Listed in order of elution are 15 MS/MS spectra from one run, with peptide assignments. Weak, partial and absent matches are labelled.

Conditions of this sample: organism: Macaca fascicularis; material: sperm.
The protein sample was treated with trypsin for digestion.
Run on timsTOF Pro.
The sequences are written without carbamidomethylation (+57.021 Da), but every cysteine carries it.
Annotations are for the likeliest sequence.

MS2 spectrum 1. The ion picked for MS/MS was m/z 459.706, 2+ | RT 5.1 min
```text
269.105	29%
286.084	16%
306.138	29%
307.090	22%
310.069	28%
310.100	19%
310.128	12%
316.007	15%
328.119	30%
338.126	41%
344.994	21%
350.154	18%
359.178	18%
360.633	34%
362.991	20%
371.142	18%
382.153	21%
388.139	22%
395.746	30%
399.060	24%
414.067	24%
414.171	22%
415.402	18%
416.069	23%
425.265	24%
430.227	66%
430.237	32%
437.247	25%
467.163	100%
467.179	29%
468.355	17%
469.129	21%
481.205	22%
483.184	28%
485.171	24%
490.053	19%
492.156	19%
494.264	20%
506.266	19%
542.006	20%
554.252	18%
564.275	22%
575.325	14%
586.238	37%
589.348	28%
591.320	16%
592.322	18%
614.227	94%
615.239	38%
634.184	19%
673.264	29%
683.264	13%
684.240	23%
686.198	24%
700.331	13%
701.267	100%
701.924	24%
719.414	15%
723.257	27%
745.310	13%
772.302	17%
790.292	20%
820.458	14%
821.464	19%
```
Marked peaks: 310.128 (a3), 338.126 (b3), 414.171 (internal HEF), 467.163 (b4), 564.275 (y5-NH3), 586.238 (a5), 614.227 (b5), 683.264 (b6-H2O), 700.331 (y6-H2O), 701.267 (b6), 772.302 (b7)
Candidate: S(-18.01)MHEFSAK (about even, 40%); SMHE(-18.01)FSAK (less likely, 30%)
Neutral mass: 917.397 Da

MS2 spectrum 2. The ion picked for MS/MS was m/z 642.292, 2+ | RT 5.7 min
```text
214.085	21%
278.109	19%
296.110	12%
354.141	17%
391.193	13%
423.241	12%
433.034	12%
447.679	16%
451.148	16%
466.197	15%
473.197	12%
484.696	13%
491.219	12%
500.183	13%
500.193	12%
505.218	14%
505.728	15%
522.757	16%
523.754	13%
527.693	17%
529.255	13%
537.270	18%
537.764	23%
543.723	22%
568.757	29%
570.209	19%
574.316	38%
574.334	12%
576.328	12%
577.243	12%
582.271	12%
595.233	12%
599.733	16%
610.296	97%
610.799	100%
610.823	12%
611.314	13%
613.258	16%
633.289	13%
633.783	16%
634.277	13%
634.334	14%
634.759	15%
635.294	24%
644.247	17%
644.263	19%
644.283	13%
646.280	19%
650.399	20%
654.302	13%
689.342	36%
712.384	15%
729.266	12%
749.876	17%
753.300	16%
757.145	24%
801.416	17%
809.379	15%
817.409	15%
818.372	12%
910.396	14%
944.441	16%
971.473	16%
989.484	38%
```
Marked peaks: 568.757 (y10²⁺), 574.316 (y5), 577.243 (b5-H2O), 633.289 (precursor-H2O²⁺), 633.783 (precursor-NH3²⁺), 646.280 (b6-CH4SO), 689.342 (y6), 944.441 (b9-CH4SO), 971.473 (y9-H2O), 989.484 (y9)
Candidate: FM(+15.99)GDKDGQLEK (about even, 60%)
Neutral mass: 1282.569 Da

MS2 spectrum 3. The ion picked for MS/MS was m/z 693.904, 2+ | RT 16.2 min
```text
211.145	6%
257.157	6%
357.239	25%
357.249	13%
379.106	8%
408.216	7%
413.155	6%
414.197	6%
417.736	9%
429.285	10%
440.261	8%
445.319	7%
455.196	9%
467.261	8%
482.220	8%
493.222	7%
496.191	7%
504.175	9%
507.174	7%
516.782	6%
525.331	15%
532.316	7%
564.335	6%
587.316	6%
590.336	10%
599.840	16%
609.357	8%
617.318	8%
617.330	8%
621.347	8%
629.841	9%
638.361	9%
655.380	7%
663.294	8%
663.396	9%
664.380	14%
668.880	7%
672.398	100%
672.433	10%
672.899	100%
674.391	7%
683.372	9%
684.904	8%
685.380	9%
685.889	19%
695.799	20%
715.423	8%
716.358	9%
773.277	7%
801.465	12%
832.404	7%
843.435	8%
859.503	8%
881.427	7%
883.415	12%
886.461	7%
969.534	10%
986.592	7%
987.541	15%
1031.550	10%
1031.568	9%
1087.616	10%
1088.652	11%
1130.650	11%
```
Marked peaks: no assignments
Candidate: no confident match
Neutral mass: 1385.793 Da

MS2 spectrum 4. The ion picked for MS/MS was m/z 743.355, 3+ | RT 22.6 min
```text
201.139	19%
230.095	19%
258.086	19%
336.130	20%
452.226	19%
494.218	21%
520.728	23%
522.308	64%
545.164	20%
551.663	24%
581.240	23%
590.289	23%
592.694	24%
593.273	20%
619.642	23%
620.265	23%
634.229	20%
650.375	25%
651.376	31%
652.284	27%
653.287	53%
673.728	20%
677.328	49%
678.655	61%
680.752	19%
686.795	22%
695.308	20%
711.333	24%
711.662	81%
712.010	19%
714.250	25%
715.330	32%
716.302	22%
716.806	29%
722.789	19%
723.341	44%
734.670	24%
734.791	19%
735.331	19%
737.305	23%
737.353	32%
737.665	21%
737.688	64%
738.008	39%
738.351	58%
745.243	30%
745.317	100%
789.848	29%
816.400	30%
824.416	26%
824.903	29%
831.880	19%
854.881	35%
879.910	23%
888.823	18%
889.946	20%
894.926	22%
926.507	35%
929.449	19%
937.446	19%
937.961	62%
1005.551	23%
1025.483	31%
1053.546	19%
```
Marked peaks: 522.308 (y4), 581.240 (b5), 650.375 (y5), 652.284 (b12²⁺), 678.655 (y17³⁺), 716.302 (b13²⁺), 716.806 (b13²⁺+i), 737.353 (precursor-H2O³⁺), 737.688 (precursor-NH3³⁺), 789.848 (b14²⁺), 824.416 (y14²⁺), 937.446 (y16²⁺), 1053.546 (y8)
Candidate: PPCPEPSSVSHQQFQPLHR (about even, 50%)
Neutral mass: 2227.043 Da

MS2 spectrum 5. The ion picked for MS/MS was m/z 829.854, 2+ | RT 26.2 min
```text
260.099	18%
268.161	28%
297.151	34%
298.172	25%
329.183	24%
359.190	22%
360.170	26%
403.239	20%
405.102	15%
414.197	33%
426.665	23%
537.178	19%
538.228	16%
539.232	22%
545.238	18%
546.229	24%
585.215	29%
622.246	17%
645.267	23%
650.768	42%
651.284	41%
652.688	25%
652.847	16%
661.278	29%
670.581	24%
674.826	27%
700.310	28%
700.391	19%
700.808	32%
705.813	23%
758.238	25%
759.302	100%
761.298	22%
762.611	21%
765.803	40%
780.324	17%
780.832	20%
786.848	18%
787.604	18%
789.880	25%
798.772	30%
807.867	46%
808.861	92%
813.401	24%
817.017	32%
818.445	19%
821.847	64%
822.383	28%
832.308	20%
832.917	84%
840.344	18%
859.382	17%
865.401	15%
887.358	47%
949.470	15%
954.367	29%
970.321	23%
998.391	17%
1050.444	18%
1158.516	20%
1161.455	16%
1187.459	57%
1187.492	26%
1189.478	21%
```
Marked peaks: 622.246 (y5), 700.310 (y12²⁺), 700.808 (y12²⁺+i), 759.302 (y6), 780.324 (y13²⁺), 780.832 (y13²⁺+i), 887.358 (y7), 998.391 (y8-NH3), 1187.459 (y10)
Candidate: VCVLGDQQHCDEAK (highly likely, 90%)
Formula: C66H107N21O25S2
Theoretical neutral mass: 1657.7188 Da
Neutral mass: 1657.693 Da

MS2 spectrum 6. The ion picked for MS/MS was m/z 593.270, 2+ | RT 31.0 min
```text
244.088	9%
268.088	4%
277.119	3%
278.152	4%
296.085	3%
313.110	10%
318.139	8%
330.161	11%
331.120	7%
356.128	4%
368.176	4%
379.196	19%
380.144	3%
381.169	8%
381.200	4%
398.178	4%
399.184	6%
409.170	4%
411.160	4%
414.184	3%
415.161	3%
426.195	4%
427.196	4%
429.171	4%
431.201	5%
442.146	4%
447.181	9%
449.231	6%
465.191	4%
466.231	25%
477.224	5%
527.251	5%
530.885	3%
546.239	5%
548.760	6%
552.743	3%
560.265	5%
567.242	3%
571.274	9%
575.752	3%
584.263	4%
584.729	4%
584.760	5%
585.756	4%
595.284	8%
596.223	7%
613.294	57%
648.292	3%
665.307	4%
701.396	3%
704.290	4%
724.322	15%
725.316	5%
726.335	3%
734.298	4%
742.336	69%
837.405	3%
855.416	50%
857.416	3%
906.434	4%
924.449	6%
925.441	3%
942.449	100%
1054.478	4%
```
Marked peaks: 244.088 (b2), 278.152 (y2), 313.110 (b3-H2O), 330.161 (internal SLE), 331.120 (b3), 379.196 (y3), 426.195 (b4-H2O), 465.191 (internal EFST), 466.231 (y4), 527.251 (y9-NH3²⁺), 584.263 (precursor-H2O²⁺), 584.760 (precursor-NH3²⁺), 595.284 (y5-H2O), 613.294 (y5), 724.322 (y6-H2O), 725.316 (y6-NH3), 742.336 (y6), 837.405 (y7-H2O), 855.416 (y7), 924.449 (y8-H2O), 942.449 (y8)
Candidate: N(+0.98)QSLEFSTMK (more likely than not, 80%); NQ(+0.98)SLEFSTMK (less likely, 15%)
Neutral mass: 1184.525 Da

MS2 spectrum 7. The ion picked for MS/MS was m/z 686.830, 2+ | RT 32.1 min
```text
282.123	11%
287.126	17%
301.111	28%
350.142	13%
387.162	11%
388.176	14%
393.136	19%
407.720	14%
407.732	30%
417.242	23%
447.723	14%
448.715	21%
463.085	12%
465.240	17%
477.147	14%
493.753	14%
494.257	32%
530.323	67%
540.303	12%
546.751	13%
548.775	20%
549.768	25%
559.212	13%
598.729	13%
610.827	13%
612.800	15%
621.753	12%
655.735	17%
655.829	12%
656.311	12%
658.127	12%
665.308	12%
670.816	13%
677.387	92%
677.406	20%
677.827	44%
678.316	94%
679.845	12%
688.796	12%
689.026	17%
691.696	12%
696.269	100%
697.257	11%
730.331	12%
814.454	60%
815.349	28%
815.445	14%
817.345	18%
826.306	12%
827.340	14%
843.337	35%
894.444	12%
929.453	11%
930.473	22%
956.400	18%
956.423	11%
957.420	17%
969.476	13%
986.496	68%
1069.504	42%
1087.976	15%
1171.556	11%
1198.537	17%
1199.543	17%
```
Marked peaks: 301.111 (internal QGD), 387.162 (b3), 407.732 (y6²⁺), 417.242 (y3), 465.240 (y7²⁺), 493.753 (y8²⁺), 530.323 (y4), 548.775 (y9-H2O²⁺), 559.212 (b5), 677.406 (y5), 677.827 (precursor-H2O²⁺), 678.316 (precursor-NH3²⁺), 696.269 (b6), 814.454 (y6), 826.306 (b7-NH3), 843.337 (b7), 956.423 (b8), 969.476 (y8-NH3), 986.496 (y8), 1069.504 (b9), 1198.537 (b10), 1199.543 (b10+i)
Candidate: (-18.01)-EFQGDHFLLER (about even, 60%)
Neutral mass: 1371.645 Da

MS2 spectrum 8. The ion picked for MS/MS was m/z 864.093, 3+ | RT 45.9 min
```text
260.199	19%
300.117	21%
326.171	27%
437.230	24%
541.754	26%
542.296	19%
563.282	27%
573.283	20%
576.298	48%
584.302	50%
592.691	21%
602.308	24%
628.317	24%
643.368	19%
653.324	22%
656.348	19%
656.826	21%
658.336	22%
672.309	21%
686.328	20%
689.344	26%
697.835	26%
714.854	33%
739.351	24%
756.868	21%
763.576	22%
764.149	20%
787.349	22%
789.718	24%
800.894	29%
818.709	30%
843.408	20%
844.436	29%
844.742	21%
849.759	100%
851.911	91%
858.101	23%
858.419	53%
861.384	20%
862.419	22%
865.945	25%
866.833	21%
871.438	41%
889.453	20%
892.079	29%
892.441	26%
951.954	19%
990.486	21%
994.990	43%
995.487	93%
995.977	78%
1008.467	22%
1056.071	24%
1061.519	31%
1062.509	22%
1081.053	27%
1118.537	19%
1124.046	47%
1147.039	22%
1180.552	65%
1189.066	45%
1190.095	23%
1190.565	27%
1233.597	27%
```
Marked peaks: 260.199 (y2), 326.171 (b3-H2O), 584.302 (b5-H2O), 602.308 (b5), 672.309 (b6-NH3), 689.344 (b6), 714.854 (b13²⁺), 756.868 (b14-NH3²⁺), 800.894 (b15²⁺), 858.101 (precursor-H2O³⁺), 858.419 (b16²⁺), 871.438 (b8-H2O), 889.453 (b8), 892.441 (y17-NH3²⁺), 990.486 (y9), 994.990 (y19²⁺), 995.487 (y19²⁺+i), 1061.519 (y10), 1124.046 (y21²⁺), 1233.597 (y12)
Candidate: LTESK(+43.01)STVPHAYATADCDLGAVLK (less likely, 35%); (+43.01)-LTESKSTVPHAYATADCDLGAVLK (less likely, 5%)
Neutral mass: 2589.257 Da

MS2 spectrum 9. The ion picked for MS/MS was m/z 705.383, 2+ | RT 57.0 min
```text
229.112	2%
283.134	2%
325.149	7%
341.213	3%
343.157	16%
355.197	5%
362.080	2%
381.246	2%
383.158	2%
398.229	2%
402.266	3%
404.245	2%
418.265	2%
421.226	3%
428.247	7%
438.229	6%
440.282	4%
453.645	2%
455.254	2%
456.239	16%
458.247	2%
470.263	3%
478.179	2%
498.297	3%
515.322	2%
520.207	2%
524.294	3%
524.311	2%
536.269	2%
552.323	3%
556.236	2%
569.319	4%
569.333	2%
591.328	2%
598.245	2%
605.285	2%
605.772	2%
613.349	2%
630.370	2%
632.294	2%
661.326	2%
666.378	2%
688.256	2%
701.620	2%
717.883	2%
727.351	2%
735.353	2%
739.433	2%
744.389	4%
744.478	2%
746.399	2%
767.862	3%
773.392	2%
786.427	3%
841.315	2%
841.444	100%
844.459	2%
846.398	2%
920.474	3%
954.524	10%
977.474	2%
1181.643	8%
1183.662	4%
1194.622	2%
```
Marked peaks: 229.112 (b2), 325.149 (b3-H2O), 341.213 (internal NLL), 343.157 (b3), 421.226 (y7²⁺), 428.247 (a4), 438.229 (b4-H2O), 440.282 (internal VNLL), 455.254 (internal NLLN), 456.239 (b4), 498.297 (y4-NH3), 515.322 (y4), 569.319 (b5), 591.328 (y10²⁺), 666.378 (b6), 744.389 (y6), 841.444 (y7), 954.524 (y8), 1181.643 (y10)
Candidate: EVNLLPDNLLNR (almost certain, 99%)
Formula: C61H104N18O20
Theoretical neutral mass: 1408.7674 Da
Neutral mass: 1408.751 Da

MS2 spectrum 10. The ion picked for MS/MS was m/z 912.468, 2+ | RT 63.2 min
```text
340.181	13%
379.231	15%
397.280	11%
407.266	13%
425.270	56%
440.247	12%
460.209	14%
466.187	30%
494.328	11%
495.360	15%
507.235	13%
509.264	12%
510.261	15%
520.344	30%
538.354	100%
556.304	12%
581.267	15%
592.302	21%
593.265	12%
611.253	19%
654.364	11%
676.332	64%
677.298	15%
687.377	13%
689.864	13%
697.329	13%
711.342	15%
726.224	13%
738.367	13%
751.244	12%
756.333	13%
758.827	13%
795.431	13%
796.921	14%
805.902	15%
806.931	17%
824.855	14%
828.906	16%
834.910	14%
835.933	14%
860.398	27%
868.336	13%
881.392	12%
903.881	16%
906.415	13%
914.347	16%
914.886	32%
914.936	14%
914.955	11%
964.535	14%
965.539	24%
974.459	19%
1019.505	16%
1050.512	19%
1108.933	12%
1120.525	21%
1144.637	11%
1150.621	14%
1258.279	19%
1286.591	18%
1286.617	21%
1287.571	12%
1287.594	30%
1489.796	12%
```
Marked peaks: 397.280 (a4), 407.266 (b4-H2O), 425.270 (b4), 440.247 (internal PLQT), 466.187 (y4), 520.344 (b5-H2O), 538.354 (b5), 676.332 (y6), 860.398 (y8), 964.535 (b9), 974.459 (y9), 1286.617 (y12)
Candidate: ITPLLPSQNPSPLQTSM (more likely than not, 75%)
Neutral mass: 1822.921 Da

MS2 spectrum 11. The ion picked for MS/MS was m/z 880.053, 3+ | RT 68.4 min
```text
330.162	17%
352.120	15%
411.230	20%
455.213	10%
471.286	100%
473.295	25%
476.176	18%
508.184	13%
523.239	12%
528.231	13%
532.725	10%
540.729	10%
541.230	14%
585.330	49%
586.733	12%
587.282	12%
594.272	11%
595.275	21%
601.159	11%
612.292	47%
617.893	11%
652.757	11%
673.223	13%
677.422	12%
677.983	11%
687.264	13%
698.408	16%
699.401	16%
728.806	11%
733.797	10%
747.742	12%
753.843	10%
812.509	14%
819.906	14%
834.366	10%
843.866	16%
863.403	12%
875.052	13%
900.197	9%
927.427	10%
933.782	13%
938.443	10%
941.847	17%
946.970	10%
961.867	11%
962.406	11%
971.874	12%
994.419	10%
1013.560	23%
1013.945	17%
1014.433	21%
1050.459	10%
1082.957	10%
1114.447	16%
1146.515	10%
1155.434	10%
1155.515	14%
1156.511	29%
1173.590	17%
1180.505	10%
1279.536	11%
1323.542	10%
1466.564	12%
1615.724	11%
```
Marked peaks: 330.162 (b3), 471.286 (y4), 476.176 (internal CSDL), 523.239 (b5-H2O), 585.330 (y5), 594.272 (b6-H2O), 595.275 (b6-NH3), 612.292 (b6), 698.408 (y6), 753.843 (y13-H2O²⁺), 834.366 (y14-NH3²⁺), 1013.560 (y9), 1013.945 (y17²⁺), 1114.447 (b10), 1146.515 (y20-NH3²⁺), 1173.590 (y10)
Candidate: N(+0.98)LTPNAPNMCGMYCSDLLNPNLK (highly likely, 85%)
Formula: C110H176N30O37S4
Theoretical neutral mass: 2637.1696 Da
Neutral mass: 2637.137 Da

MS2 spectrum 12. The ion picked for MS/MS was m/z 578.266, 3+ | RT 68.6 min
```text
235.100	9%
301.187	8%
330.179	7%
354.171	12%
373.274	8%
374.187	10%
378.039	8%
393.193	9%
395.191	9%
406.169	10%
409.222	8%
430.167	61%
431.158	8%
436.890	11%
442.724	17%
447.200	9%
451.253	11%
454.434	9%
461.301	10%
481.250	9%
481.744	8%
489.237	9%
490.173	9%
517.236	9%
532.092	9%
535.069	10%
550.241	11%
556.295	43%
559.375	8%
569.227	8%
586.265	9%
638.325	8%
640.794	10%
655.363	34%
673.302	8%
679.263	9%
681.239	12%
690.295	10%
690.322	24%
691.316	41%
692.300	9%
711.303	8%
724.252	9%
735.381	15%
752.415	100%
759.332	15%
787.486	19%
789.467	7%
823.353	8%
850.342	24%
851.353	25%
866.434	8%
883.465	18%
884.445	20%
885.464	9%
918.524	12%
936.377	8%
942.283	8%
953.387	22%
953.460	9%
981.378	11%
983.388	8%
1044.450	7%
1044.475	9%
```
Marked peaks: 409.222 (y3), 430.167 (b4), 481.250 (internal PVFH), 556.295 (y4), 638.325 (y5-NH3), 655.363 (y5), 673.302 (b6-NH3), 690.322 (b6), 735.381 (y6-NH3), 752.415 (y6), 850.342 (b7), 851.353 (b7+i), 866.434 (y7-NH3), 883.465 (y7), 981.378 (b8)
Candidate: QGFD(-18.01)FLCMPVFHPR (less likely, 35%)
Neutral mass: 1731.776 Da

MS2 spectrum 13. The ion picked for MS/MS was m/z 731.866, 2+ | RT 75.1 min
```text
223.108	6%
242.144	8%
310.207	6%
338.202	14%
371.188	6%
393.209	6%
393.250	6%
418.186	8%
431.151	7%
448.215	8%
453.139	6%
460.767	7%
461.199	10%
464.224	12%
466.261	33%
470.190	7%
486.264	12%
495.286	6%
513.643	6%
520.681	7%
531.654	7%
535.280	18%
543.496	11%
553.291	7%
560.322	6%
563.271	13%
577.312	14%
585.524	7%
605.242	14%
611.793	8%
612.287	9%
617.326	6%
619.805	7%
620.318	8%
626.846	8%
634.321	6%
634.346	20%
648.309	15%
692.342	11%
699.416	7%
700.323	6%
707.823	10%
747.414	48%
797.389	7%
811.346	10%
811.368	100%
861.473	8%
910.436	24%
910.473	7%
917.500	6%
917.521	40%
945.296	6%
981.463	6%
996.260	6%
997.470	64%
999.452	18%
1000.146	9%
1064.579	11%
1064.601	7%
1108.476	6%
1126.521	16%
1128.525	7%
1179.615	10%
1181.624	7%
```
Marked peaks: 310.207 (a3), 338.202 (b3), 453.139 (internal YEC), 466.261 (b4), 535.280 (b5-H2O), 553.291 (b5), 563.271 (y9²⁺), 619.805 (y10²⁺), 634.346 (b6-H2O), 648.309 (y5), 811.368 (y6), 910.436 (y7), 997.470 (y8)
Candidate: (-18.01)-EILQSVYECIAR (more likely than not, 75%)
Neutral mass: 1461.717 Da

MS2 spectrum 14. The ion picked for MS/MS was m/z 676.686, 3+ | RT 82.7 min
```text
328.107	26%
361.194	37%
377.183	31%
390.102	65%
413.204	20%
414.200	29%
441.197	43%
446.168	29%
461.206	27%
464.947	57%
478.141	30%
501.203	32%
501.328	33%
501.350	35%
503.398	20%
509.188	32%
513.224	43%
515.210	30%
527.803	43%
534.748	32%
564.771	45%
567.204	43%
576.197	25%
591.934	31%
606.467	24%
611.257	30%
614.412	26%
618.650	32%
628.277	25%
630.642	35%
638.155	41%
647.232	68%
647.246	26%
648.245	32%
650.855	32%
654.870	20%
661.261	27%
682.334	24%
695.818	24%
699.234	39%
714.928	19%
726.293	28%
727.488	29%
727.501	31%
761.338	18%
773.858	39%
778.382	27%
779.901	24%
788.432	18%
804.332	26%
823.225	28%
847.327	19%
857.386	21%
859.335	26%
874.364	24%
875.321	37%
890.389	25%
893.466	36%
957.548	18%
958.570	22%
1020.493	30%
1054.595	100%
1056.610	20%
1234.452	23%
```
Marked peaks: 446.168 (b4), 501.328 (y4), 527.803 (y9²⁺), 614.412 (y5), 647.246 (b6), 648.245 (b6+i), 727.501 (y6), 874.364 (b8), 957.548 (y8), 1054.595 (y9)
Candidate: AVCDNSLNVPDDILQLLK picked at isotope +1 (highly likely, 90%)
Formula: C87H147N23O30S
Theoretical neutral mass: 2026.0405 Da
Neutral mass: 2027.036 Da (M+1 peak)

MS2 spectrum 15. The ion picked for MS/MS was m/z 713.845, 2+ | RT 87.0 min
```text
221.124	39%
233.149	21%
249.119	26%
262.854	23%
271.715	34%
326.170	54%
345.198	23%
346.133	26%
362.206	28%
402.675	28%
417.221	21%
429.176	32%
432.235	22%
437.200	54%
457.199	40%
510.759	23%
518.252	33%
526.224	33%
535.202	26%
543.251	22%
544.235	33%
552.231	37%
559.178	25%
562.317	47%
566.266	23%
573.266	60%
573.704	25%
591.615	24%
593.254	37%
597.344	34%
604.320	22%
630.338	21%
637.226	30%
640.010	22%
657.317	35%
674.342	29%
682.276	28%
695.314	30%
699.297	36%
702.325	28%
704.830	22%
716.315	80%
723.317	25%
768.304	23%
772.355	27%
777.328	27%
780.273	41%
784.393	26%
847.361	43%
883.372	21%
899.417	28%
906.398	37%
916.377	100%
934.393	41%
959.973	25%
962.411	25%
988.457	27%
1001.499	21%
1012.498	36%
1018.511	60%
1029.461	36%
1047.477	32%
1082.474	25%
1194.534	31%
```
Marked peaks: 233.149 (y2), 326.170 (internal PLD), 362.206 (y3-H2O), 562.317 (y5-H2O), 699.297 (b6-NH3), 716.315 (b6), 847.361 (b7), 906.398 (a8), 916.377 (b8-H2O), 934.393 (b8), 1018.511 (y9-H2O), 1029.461 (b9-H2O), 1047.477 (b9), 1194.534 (b10)
Candidate: FNEPLDMSLFTL (more likely than not, 80%)
Neutral mass: 1425.675 Da